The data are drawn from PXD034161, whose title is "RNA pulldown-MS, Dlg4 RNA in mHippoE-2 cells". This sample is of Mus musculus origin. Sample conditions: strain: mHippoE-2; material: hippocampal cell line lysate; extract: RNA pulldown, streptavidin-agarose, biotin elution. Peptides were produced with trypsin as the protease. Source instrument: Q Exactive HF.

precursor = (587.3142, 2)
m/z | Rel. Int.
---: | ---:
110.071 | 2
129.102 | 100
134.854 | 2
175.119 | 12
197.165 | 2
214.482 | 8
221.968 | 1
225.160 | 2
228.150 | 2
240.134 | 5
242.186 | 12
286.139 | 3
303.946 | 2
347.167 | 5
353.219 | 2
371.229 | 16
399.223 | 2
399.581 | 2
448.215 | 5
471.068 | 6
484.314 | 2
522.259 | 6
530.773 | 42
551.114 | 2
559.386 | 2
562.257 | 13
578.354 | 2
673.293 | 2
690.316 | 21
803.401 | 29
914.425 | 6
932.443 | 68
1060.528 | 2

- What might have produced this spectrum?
  IKEIQNTGDR (near certain)

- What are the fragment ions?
  175.119  y1
225.160  b2-17
242.186  b2
347.167  y3
353.219  b3-18
371.229  b3
448.215  y4
484.314  b4
522.259  y9-17^2
530.773  y9^2
562.257  y5
673.293  y6-17
690.316  y6
803.401  y7
914.425  y8-18
932.443  y8
1060.528  y9

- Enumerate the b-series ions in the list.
  b2, b3 and b4.